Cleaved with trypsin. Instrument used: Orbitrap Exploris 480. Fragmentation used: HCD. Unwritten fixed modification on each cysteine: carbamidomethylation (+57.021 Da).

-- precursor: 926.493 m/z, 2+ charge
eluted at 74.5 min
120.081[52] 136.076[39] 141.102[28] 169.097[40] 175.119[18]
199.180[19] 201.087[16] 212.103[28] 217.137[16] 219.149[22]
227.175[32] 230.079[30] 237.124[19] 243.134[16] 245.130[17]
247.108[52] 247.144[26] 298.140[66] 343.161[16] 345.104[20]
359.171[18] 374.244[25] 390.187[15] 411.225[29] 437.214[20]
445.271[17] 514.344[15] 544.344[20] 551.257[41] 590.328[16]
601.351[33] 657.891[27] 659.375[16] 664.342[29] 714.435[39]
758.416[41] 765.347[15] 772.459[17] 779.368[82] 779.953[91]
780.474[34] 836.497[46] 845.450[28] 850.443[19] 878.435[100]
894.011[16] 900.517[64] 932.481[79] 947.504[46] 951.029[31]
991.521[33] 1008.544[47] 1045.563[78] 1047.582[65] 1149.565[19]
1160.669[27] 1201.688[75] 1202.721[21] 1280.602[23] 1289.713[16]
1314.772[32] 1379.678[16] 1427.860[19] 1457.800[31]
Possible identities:
* LLFVVMSDPSSLSESIK | 0.90
Modified residues: none
Theoretical neutral mass: 1850.9700 Da
Intensity explained: 11%
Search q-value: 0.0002
Fragment matches:
F immonium	120.08
a2	199.18
b2	227.18
b3	374.24
y9	947.50
y11	1149.57
y12	1280.60
y13	1379.68
Probable co-eluting peptide: YTEPAELFGALDVNALK/2 at m/z 925.98, with y5 544.34, y6 659.38, y7 772.46, y9 900.52, y10 1047.58, y11 1160.67, y12 1289.71, y14 1457.80